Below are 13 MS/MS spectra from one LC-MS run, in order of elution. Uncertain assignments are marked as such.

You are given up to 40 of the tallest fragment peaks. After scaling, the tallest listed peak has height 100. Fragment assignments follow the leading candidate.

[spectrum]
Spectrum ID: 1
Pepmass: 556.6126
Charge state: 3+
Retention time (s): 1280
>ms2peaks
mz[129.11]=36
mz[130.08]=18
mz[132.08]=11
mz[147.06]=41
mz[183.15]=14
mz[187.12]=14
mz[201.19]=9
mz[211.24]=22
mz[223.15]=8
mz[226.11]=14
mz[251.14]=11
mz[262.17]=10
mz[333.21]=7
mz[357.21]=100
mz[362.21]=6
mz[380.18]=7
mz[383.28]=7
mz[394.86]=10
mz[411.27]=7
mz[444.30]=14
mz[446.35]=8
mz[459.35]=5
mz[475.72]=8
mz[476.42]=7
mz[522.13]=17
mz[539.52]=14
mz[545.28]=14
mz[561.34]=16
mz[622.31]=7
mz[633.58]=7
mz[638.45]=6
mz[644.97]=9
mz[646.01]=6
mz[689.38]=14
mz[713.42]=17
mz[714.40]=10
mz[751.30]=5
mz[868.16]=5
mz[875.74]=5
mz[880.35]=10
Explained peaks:
y_1 +K: 147.06
y_2 +D: 262.17
y_3 +A: 333.21
y_4 +L: 446.35
y_5 +D: 561.34
y_6 +K: 689.38
y_7^2 +V: 394.86
y_8^2 +E: 459.35
y_11^2 +LEE: 644.97
y_12^2 +H: 713.42
b_3 +NQH: 380.18
b_5 +LE: 622.31
b_6 +E: 751.30
b_7 +E: 880.35
y_1-18: 129.11
b_2-17: 226.11
b_3-18: 362.21
b_9-18^2: 545.28
Best hit: NQHLEEEVKDLADK
Match probability: 0.99
Alternative assignments: -
Taxon: Mus musculus

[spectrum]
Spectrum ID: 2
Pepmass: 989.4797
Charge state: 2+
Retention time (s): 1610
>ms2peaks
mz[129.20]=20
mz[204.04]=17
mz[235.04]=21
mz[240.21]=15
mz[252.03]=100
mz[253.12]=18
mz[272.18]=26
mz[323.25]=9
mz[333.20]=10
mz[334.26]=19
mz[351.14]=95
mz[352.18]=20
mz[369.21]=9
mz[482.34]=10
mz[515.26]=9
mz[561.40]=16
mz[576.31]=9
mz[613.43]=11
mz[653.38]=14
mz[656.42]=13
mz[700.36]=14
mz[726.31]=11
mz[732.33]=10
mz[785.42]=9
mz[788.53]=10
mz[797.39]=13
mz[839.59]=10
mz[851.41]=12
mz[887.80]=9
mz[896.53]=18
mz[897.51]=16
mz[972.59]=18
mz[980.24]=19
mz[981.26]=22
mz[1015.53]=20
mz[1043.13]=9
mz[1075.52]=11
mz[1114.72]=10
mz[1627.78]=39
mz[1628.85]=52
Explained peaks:
y_6: 732.33
y_14: 1627.78
b_2 +NH: 252.03
b_3 +V: 351.14
b_15^2: 851.41
y_4-18: 515.26
b_2-17: 235.04
b_3-18: 333.20
b_3-17: 334.26
a_3: 323.25
p-18^2: 980.24
p-17^2: 981.26
b_3 iso1: 352.18
Best hit: NHVPEQELEAVAQQKEE
Match probability: 0.90
Alternative assignments: -
Taxon: Mus musculus

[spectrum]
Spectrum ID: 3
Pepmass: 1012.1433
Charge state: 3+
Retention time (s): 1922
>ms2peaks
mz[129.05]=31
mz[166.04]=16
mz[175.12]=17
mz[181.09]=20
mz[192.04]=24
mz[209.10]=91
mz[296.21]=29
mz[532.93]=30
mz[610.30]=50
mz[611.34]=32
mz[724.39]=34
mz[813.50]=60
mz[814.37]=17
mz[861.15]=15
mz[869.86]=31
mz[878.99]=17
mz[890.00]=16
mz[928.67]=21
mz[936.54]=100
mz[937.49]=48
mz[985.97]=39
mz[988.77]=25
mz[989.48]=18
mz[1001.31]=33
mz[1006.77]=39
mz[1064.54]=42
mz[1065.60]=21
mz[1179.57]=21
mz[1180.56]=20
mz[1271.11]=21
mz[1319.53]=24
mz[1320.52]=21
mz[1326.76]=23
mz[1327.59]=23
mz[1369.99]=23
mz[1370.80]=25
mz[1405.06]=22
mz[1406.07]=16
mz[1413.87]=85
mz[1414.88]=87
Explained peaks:
y_1 +R: 175.12
y_5: 611.34
y_6 +I: 724.39
y_8 +PD: 936.54
y_9 +K: 1064.54
y_9^2: 532.93
y_10 +D: 1179.57
y_22^2: 1319.53
y_23^2 +T: 1369.99
y_24^2 +S: 1413.87
y_25^3 +H: 988.77
b_2 +AH: 209.10
b_3 +S: 296.21
b_14^2: 813.50
b_15^2 +M: 878.99
b_16^2 +V: 928.67
b_17^2 +D: 985.97
b_15-18^2: 869.86
a_2: 181.09
y_8 iso1: 937.49
y_9 iso1: 1065.60
y_10 iso1: 1180.56
Best hit: AHSTVETERLDQEEMVDKPDIGSYER
Match probability: 0.90
Alternative assignments: -
Taxon: Mus musculus

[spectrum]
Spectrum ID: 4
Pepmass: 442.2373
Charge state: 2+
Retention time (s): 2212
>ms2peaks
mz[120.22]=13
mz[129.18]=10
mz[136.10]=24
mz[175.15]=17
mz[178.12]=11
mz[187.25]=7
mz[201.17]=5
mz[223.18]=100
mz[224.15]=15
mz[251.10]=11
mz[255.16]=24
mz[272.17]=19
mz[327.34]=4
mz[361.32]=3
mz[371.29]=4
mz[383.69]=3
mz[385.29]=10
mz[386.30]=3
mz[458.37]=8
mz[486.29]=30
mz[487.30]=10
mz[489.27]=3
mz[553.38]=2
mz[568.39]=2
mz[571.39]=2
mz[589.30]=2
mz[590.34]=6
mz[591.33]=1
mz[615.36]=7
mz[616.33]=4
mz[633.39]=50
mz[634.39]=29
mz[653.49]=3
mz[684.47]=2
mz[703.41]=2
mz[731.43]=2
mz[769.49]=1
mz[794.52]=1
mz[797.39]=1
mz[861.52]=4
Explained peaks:
y_1 +R: 175.15
y_2 +P: 272.17
y_3 +I: 385.29
y_4 +T: 486.29
y_5 +F: 633.39
b_2 +SY: 251.10
y_2-17: 255.16
y_5-18: 615.36
a_2: 223.18
imm F: 120.22
imm Y: 136.10
y_3 iso1: 386.30
y_4 iso1: 487.30
Best hit: SYFTIPR
Match probability: 0.99
Alternative assignments: -
Taxon: Mus musculus

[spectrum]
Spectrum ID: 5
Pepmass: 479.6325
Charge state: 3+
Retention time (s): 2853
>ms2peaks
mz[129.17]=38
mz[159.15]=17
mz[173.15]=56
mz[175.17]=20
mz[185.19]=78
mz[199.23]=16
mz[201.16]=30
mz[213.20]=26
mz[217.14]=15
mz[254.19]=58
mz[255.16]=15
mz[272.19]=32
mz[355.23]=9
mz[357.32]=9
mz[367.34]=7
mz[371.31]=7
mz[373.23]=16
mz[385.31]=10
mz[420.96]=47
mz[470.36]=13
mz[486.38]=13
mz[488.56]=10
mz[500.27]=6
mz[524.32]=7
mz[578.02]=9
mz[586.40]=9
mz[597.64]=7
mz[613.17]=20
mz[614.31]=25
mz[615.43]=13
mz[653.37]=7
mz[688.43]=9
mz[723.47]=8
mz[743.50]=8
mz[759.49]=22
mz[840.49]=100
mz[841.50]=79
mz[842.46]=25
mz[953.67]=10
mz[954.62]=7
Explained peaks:
y_1 +R: 175.17
y_3 +PT: 373.23
y_4 +L: 486.38
y_5 +K: 614.31
y_6 +E: 743.50
y_7 +P: 840.49
y_7^2: 420.96
y_8 +L: 953.67
y_10^3 +SL: 385.31
y_11^2 +A: 613.17
b_2 +VL: 213.20
b_4 +AS: 371.31
y_3-18: 355.23
a_2: 185.19
y_5 iso1: 615.43
y_8 iso1: 954.62
Best hit: VLASLLPEKLPTR
Match probability: 0.98
Alternative assignments: -
Taxon: Mus musculus

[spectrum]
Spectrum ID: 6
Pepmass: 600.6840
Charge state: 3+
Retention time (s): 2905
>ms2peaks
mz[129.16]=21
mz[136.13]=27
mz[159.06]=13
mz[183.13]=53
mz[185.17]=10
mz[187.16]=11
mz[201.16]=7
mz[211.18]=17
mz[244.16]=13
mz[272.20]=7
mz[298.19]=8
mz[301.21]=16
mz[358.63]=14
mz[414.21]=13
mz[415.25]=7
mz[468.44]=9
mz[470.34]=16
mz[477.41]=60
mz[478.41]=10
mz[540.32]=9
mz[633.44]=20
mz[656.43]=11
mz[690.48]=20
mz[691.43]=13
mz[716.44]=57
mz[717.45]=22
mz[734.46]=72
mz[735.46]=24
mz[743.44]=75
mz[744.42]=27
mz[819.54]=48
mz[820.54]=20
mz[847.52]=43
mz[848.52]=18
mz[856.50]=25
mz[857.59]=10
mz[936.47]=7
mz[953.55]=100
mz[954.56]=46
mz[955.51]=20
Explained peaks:
y_2 +PK: 244.16
y_3 +G: 301.21
y_4 +L: 414.21
y_6 +NQ: 656.43
y_7 +S: 743.44
y_8 +I: 856.50
y_9 +P: 953.55
y_9^2: 477.41
y_13^2: 716.44
b_3^2 +RVL: 185.17
b_4 +T: 470.34
b_5 +Y: 633.44
b_6 +T: 734.46
b_7 +I: 847.52
y_9-17: 936.47
y_9-18^2: 468.44
a_7: 819.54
a_1 or y_1-18: 129.16
imm Y: 136.13
b_6 iso1: 735.46
y_7 iso1: 744.42
b_7 iso1: 848.52
y_8 iso1: 857.59
y_9 iso1: 954.56
Best hit: RVLTYTIPISNQLGPK
Match probability: 0.99
Alternative assignments: -
Taxon: Mus musculus

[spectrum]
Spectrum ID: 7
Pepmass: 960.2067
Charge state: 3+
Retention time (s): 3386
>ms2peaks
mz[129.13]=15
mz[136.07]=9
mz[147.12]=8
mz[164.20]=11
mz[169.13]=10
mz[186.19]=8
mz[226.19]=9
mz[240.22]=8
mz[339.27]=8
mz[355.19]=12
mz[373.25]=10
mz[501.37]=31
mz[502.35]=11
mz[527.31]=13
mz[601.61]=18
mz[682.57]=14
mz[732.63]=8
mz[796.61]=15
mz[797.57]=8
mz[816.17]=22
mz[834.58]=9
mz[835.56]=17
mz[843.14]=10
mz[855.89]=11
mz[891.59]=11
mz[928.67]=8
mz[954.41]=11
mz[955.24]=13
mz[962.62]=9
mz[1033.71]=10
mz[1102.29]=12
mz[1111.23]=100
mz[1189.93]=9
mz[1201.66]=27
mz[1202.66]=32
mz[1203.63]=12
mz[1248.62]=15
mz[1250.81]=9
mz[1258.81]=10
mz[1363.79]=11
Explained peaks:
y_1 +K: 147.12
y_5: 501.37
y_8 +PVV: 796.61
y_13: 1363.79
y_16^2 +PGL: 816.17
y_25^3: 855.89
b_2 +GQ: 186.19
b_12: 1248.62
b_18^2: 928.67
b_23^2: 1189.93
y_1-18: 129.13
b_2-17: 169.13
y_13^2 or y_7-17: 682.57
p-18^3: 954.41
y_5 iso1: 502.35
y_8 iso1: 797.57
Best hit: GQEPLKDQGPVVPGLPKDQVPVVPGSLK
Match probability: 0.90
Alternative assignments: -
Taxon: Mus musculus

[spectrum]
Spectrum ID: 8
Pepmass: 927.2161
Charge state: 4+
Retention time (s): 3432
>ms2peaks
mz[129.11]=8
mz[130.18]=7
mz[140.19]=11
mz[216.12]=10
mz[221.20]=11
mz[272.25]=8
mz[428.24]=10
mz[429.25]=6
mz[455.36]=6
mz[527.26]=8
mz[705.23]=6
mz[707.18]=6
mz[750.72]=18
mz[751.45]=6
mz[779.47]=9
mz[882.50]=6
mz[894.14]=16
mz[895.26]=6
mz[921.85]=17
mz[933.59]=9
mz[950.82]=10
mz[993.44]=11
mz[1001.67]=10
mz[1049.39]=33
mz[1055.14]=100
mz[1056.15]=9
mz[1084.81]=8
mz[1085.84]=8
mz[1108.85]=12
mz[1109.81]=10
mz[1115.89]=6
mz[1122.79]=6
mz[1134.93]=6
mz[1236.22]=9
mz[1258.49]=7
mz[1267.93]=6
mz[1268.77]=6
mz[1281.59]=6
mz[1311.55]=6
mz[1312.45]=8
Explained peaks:
y_24^2: 1267.93
y_25^2 +S: 1311.55
y_27^3 +NN: 950.82
y_28^3 +Q: 993.44
b_2 +NT: 216.12
b_10: 1085.84
y_18-18^2: 1001.67
b_4-18: 428.24
b_5-18: 527.26
y_11 or y_20^2: 1108.85
Best hit: NTETVPSQNNSGSSSPVFNFRHPLLSPGGPQSPLR
Match probability: 0.60
Alternative assignments: other, probability 0.40

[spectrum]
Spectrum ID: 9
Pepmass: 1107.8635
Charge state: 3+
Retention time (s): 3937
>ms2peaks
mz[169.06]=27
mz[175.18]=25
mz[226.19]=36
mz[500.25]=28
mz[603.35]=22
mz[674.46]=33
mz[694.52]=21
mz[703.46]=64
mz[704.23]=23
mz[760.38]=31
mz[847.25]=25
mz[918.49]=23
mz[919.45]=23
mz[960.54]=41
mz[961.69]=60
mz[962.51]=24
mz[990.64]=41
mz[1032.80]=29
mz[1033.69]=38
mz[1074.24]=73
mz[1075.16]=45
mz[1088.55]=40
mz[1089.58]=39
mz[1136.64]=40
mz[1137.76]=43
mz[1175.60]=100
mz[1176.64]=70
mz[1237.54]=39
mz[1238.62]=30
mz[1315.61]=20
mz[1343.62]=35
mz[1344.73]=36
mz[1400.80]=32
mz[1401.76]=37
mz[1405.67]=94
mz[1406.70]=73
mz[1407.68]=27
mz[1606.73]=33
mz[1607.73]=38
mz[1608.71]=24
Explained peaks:
y_1 +R: 175.18
y_5: 603.35
y_6 +A: 674.46
y_8 +ED: 918.49
y_10 +SM: 1136.64
y_11 +T: 1237.54
y_13 +PA: 1405.67
y_13^2: 703.46
y_16 +GGS: 1606.73
y_19^2 +PAF: 961.69
y_22^2 +PAG: 1074.24
b_5: 500.25
b_7 +PY: 760.38
b_8 +S: 847.25
b_9 +L: 960.54
b_11 +GA: 1088.55
b_12 +S: 1175.60
b_14 +PA: 1343.62
b_15 +G: 1400.80
y_13-18^2: 694.52
b_28-18^2 or a_14: 1315.61
b_12 iso1: 1176.64
y_11 iso1: 1238.62
b_14 iso1: 1344.73
y_13 iso1: 1406.70
y_16 iso1: 1607.73
Best hit: ASARNPYSLGASPAGPAFGGSPATSMEDASEVIR
Match probability: 0.90
Alternative assignments: -
Taxon: Mus musculus

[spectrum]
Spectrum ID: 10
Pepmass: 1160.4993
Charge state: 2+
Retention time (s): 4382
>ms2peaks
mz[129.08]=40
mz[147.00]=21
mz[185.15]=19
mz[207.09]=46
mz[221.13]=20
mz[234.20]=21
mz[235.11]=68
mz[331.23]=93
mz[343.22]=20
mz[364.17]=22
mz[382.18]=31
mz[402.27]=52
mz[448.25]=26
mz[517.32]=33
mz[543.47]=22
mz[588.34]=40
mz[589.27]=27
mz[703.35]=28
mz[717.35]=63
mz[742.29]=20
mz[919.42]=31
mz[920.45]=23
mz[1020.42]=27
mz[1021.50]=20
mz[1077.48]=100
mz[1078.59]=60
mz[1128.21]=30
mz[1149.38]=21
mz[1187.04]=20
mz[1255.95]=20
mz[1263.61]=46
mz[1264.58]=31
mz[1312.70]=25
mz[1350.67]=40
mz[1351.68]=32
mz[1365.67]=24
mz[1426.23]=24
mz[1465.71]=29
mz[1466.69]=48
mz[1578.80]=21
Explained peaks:
y_1 +K: 147.00
y_2 +S: 234.20
y_3 +P: 331.23
y_4 +A: 402.27
y_5 +D: 517.32
y_6 +A: 588.34
y_7 +D: 703.35
y_9 +SE: 919.42
y_10 +T: 1020.42
y_11 +G: 1077.48
y_12 +W: 1263.61
y_13 +S: 1350.67
y_14 +D: 1465.71
y_15 +L: 1578.80
b_2 +SF: 235.11
b_3 +F: 382.18
b_7: 742.29
y_1-18: 129.08
b_3-18: 364.17
a_2: 207.09
y_9 iso1: 920.45
y_10 iso1: 1021.50
y_11 iso1: 1078.59
y_12 iso1: 1264.58
y_13 iso1: 1351.68
Best hit: SFFTDGSLDSWGTSEDADAPSK
Match probability: 0.99
Alternative assignments: -
Taxon: Mus musculus

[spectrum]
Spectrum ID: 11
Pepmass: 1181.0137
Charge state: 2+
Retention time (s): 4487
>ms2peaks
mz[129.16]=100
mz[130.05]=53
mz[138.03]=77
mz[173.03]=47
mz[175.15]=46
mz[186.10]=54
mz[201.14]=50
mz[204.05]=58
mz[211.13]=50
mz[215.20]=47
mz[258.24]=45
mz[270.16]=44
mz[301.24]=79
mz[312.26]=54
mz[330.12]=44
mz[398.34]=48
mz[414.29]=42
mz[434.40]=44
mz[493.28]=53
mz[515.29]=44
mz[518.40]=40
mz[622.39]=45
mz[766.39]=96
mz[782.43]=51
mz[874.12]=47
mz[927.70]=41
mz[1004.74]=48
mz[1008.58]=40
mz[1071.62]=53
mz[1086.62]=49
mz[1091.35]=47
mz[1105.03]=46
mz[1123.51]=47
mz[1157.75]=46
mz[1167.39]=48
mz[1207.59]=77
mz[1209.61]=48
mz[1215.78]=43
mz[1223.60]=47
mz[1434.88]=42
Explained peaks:
y_4: 493.28
y_5 +E: 622.39
y_7 +GS: 766.39
y_9 +EI: 1008.58
y_11 +SN: 1209.61
y_20^2: 1123.51
b_2 +DG: 173.03
b_3 +Q: 301.24
b_4 +L: 414.29
b_5 +T: 515.29
Best hit: DGQLTDDEMFSNEIGSEAFQK
Match probability: 0.99
Alternative assignments: -
Taxon: Mus musculus

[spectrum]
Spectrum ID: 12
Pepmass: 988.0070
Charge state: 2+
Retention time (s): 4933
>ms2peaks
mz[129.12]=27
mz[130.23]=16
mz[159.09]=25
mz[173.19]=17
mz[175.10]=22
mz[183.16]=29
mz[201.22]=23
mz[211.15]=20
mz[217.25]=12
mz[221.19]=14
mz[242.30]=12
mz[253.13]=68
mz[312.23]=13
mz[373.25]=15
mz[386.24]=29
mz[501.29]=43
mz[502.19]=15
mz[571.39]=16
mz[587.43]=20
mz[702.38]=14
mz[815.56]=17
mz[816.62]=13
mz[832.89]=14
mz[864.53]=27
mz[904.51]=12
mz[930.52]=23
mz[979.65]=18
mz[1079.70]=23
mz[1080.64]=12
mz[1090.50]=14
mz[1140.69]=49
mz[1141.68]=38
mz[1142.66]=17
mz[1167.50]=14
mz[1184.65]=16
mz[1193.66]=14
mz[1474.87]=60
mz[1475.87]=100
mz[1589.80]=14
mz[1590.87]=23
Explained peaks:
y_1 +R: 175.10
y_4 +ILW: 587.43
y_8: 1079.70
y_12: 1474.87
y_13 +D: 1589.80
b_3 +TFH: 386.24
b_4 +D: 501.29
a_2: 221.19
imm W: 159.09
b_4 iso1: 502.19
y_8 iso1: 1080.64
Best hit: TFHDPNAIYSELILWR
Match probability: 0.90
Alternative assignments: -
Taxon: Mus musculus

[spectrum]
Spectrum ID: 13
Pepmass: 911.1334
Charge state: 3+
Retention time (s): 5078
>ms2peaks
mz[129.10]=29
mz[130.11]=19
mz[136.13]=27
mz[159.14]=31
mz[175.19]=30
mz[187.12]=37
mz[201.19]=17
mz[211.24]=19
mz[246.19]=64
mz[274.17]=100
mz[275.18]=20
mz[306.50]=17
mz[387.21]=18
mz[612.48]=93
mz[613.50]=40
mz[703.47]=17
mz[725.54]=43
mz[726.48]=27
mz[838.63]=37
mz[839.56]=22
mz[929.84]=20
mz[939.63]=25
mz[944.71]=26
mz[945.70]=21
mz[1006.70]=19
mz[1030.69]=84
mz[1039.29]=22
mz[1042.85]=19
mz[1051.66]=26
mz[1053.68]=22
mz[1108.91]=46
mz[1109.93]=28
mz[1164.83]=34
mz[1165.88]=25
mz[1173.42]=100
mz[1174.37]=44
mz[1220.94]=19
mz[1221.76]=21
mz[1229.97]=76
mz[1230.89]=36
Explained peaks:
y_1 +R: 175.19
y_5: 612.48
y_6 +L: 725.54
y_7 +L: 838.63
y_8 +T: 939.63
y_9 +N: 1053.68
y_16^2: 944.71
y_20^2: 1173.42
b_3 +SWI: 387.21
a_2: 246.19
b_2 or y_2: 274.17
y_19^2 or b_19^2: 1108.91
y_21-18^2 or b_21-18^2: 1220.94
y_21^2 or b_21^2: 1229.97
imm W: 159.14
y_5 iso1: 613.50
y_7 iso1: 839.56
Best hit: SWIEDNVFRTDNNSNTLLPLQVR
Match probability: 0.99
Alternative assignments: -
Taxon: Mus musculus

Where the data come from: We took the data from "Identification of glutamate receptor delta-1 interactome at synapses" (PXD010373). The specimen is from Mus musculus. Sample conditions: strain: Swiss; material: brain synaptic membrane fraction; time: postnatal day 15; extract: immunoprecipitation, on-bead tryptic digest. The protease here was trypsin. The peptide ions were fragmented by HCD; the mass spectrometer was Orbitrap Fusion Lumos. MS2 resolution: low (0.5 m/z tolerance).